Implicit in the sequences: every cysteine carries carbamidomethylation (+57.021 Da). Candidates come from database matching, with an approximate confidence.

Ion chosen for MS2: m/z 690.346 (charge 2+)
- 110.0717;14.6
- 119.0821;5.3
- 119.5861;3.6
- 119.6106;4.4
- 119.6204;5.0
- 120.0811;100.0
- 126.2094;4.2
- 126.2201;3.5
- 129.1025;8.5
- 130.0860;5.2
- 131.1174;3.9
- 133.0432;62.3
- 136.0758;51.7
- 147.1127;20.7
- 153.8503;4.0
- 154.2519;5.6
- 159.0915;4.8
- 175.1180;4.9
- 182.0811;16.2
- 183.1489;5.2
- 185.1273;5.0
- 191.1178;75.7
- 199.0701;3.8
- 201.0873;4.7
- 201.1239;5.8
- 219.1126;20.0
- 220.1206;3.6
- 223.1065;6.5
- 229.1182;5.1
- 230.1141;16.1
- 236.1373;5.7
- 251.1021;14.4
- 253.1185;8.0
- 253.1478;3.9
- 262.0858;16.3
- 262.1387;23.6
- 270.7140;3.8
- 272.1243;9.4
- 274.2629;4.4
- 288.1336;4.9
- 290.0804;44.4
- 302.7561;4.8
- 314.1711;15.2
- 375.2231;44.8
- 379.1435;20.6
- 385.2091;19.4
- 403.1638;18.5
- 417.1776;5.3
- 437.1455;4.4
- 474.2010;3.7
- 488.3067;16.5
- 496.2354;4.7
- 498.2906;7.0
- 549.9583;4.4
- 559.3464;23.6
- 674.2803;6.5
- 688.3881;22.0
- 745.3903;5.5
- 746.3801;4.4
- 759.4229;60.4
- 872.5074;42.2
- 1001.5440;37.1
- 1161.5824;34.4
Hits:
1) AFCELAEAILDK (confidence 0.99)
Chemical formula: C61H98N14O20S | Explained intensity: 75% | Bonds covered: 10 of 11 | Order not fixed by the main ion series: A1-F2
Fragment assignments: 147.1127 y1 +K | 262.1387 y2 +D | 375.2231 y3 +L | 488.3067 y4 +I | 559.3464 y5 +A | 688.3881 y6 +E | 759.4229 y7 +A | 872.5074 y8 +L | 1001.5440 y9 +E | 1161.5824 y10 +C | 219.1126 b2 +AF | 379.1435 b3 +C | 129.1025 y1-H2O | 130.0860 y1-NH3 | 191.1178 a2 | 185.1273 LA internal | 201.0873 AE internal | 201.1239 LD-CO internal | 229.1182 LD internal | 262.0858 CE-CO internal | 272.1243 AEA internal | 290.0804 CE internal | 314.1711 ELA internal | 385.2091 LAEA internal | 403.1638 CEL internal | 437.1455 FCE internal | 474.2010 CELA internal | 120.0811 immonium F | 133.0432 immonium C(cam)

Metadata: Organism of origin: Drosophila melanogaster. Experimental condition: material: flight muscle. Proteins were digested with trypsin. Acquisition: HCD on Q Exactive HF.